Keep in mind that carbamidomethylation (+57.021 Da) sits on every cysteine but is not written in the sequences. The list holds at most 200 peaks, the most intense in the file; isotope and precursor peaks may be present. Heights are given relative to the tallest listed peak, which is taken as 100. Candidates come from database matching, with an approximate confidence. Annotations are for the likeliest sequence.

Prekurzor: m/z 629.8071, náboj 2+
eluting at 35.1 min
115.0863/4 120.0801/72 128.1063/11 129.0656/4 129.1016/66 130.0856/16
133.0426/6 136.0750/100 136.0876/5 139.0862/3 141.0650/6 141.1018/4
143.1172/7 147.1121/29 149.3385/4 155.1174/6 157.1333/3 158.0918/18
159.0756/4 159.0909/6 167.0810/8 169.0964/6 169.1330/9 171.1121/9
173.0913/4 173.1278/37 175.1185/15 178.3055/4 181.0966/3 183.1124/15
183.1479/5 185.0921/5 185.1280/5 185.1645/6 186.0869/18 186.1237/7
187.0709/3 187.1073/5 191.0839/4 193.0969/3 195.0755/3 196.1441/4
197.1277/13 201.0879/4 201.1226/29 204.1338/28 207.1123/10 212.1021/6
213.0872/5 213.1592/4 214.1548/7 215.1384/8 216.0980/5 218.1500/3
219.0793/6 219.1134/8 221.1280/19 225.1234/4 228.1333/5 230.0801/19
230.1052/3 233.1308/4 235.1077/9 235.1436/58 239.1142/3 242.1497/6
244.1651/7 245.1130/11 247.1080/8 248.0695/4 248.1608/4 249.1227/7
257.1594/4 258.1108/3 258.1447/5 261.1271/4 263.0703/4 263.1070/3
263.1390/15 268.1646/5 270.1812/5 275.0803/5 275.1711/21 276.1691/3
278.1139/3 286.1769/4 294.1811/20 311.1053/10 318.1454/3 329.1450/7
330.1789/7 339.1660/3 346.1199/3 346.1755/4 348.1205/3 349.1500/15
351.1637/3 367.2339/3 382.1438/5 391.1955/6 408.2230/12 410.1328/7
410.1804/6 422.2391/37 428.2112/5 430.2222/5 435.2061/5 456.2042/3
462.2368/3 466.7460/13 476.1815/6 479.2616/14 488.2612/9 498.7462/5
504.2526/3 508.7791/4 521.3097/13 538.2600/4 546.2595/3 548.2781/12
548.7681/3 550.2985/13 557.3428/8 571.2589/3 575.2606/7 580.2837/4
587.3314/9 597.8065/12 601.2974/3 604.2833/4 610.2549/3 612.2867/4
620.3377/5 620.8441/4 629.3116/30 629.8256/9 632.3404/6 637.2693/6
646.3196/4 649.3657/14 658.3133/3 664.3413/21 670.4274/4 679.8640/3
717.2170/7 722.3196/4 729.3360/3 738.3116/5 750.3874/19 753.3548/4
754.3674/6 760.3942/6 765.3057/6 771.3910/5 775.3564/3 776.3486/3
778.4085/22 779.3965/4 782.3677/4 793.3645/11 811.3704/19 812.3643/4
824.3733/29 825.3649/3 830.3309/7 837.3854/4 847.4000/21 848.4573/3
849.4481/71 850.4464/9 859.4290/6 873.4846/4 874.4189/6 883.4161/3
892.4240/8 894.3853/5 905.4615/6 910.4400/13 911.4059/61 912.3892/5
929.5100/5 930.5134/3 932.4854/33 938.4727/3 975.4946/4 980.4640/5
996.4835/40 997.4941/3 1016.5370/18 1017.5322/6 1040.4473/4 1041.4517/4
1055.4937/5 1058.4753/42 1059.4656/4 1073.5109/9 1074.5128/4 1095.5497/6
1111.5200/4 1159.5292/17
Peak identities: [(147.1121, "y1 +K"), (294.1811, "y2 +F"), (488.2612, "y4 +GH"), (587.3314, "y5 +V"), (750.3874, "y6 +Y"), (849.4481, "y7 +V"), (996.4835, "y8 +M[+15.9949]"), (498.7462, "y8²⁺"), (1111.5200, "y9 +D"), (410.1328, "b3 +FDM[+15.9949]"), (129.1016, "y1-H2O"), (130.0856, "y1-NH3"), (276.1691, "y2-H2O"), (235.1077, "a2"), (382.1438, "a3"), (120.0801, "immonium F"), (136.0750, "immonium Y"), (850.4464, "y7 isotope"), (997.4941, "y8 isotope")]
Candidate: FDM[+15.9949]VYVGHFK, 90%
PTMs: oxidation on M3; Molecular formula: C60H83N13O15S; Error: +11.4 ppm; Bond coverage: 8 of 9; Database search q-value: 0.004; Neutral mass: 1257.600 Da; Residues the ladder does not order: G7-H8

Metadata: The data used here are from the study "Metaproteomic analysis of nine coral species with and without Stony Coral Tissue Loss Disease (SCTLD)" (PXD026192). Protein cleavage by trypsin. Measured on Orbitrap Fusion Lumos.